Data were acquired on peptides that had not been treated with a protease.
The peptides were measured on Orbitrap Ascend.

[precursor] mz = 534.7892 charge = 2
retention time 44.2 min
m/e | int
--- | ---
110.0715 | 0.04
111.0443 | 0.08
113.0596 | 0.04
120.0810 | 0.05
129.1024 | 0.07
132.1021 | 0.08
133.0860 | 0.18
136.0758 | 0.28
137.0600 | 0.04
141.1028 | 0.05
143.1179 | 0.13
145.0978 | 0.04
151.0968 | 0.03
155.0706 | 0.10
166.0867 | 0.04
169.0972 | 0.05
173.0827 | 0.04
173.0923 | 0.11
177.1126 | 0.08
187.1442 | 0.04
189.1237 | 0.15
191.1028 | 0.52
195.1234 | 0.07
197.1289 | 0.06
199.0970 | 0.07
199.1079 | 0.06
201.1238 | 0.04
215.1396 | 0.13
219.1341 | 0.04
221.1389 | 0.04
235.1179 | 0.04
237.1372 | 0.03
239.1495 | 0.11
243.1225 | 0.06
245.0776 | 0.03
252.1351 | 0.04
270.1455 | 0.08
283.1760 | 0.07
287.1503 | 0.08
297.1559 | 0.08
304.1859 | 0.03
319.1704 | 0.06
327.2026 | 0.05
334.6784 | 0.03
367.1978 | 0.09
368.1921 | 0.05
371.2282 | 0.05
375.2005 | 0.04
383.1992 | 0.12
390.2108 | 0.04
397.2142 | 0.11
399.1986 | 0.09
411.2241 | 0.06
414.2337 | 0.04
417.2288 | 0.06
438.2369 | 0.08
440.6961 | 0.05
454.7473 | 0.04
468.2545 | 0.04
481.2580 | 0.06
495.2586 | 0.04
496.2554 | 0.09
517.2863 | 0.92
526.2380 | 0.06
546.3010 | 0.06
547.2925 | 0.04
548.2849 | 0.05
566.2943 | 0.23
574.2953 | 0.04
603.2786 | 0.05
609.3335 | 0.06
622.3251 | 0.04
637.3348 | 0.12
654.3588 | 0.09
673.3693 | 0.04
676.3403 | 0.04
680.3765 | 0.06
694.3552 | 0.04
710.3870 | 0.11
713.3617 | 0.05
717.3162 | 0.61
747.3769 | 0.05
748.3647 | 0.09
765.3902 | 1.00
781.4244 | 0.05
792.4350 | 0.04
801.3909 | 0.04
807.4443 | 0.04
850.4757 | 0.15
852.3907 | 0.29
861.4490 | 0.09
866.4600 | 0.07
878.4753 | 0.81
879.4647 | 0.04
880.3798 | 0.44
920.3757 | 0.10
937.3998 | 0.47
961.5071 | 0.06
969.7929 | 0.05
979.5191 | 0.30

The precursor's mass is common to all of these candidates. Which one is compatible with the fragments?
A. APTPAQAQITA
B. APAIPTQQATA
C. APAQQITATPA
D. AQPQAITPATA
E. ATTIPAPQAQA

Answer: A

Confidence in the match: very high, 99%
Annotated peaks:
- 191.1028: y_2
- 304.1859: y_3
- 169.0972: b_2
- 270.1455: b_3
- 367.1978: b_4
- 438.2369: b_5
- 566.2943: b_6
- 637.3348: b_7
- 765.3902: b_8
- 878.4753: b_9
- 979.5191: b_10
- 173.0923: y_2-H2O
- 414.2337: y_4-H2O
- 781.4244: y_8-H2O
- 252.1351: b_3-H2O
- 548.2849: b_6-H2O
- 747.3769: b_8-H2O
- 748.3647: b_8-NH3
- 861.4490: b_9-NH3
- 961.5071: b_10-H2O
- 141.1028: a_2
- 609.3335: a_7
- 850.4757: a_9
- 297.1559: int PAQ
- 368.1921: int PAQA
- 399.1986: int AQAQ
- 495.2586: int PTPAQ
- 496.2554: int PAQAQ